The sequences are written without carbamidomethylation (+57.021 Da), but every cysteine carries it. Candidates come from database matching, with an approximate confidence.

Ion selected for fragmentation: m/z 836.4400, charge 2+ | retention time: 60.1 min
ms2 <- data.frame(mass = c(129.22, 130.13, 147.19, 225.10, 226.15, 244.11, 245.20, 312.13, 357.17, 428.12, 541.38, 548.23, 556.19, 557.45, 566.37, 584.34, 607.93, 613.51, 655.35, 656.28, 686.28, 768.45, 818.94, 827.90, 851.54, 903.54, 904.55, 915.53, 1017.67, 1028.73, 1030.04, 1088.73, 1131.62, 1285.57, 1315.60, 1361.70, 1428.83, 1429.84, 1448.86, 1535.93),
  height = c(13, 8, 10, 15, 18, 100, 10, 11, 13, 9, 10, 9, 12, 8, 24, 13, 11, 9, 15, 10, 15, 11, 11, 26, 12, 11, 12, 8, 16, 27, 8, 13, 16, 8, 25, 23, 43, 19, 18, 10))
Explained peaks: 244.11: y2+ +PK; 357.17: y3+ +L; 541.38: y5+ +IA; 904.55: y8+ +FTD; 1017.67: y9+ +L; 1088.73: y10+ +A; 613.51: y11++ +H; 584.34: b6+; 655.35: b7+ +A; 768.45: b8+ +L; 915.53: b9+ +F; 1131.62: b11+ +TD; 1315.60: b13+ +IA; 1428.83: b14+ +L; 129.22: y1-H2O+; 226.15: y2-H2O+; 147.19: y1+ or a2+; 566.37: b6-H2O+ or b11++; 1429.84: b14+ isotope
Potential peptides:
1) SSNTGHALFTDIALPK (prob. 0.99)
Modifications: none; Calculated monoisotopic mass: 1670.8628 Da; Mass error: +1.6 ppm; Bonds covered: 8 of 15; Precursor neutral mass: 1670.865 Da

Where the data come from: Sampled organism(s): Methylorubrum extorquens PA1. The sample: strain: PA1; material: bacterial cells. Protease used: trypsin. Data were collected with HCD fragmentation on Orbitrap Fusion. Fragment masses are of low resolution, good to about 0.5 m/z.